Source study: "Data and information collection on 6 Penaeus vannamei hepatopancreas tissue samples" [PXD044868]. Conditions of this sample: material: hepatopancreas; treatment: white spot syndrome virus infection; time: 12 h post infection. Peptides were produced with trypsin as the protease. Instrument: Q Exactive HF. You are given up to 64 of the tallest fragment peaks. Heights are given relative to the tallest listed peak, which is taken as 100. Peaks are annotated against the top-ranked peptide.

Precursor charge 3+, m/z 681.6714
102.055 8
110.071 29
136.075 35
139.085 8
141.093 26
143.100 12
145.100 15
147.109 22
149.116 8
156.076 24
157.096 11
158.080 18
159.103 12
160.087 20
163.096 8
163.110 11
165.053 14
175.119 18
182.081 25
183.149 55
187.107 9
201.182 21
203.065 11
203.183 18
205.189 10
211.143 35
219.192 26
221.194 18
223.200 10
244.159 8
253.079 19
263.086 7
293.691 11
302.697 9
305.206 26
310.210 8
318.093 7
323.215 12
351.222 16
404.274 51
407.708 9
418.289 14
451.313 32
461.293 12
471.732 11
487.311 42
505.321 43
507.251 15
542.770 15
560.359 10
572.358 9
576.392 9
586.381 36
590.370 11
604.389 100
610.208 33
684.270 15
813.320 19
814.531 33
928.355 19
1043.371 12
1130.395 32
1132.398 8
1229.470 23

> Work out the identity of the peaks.
182.08 y1 +Y, 684.27 y5, 813.32 y6 +E, 928.36 y7 +D, 1043.37 y8 +D, 1130.40 y9 +S, 1229.47 y10 +V, 404.27 b1 +[iTRAQ8plex]-V, 505.32 b2 +T, 604.39 b3 +V, 814.53 b5 +PI, 487.31 b2-H2O, 586.38 b3-H2O, 576.39 a3, 310.21 int(VPI), 318.09 int(SDD), 102.06 imm(E), 136.08 imm(Y)

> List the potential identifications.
{"[iTRAQ8plex]-VTVPIVSDDEC[Carbamidomethyl]RDAY": "99%"}

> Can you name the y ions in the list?
y1, y5, y6, y7, y8, y9 and y10.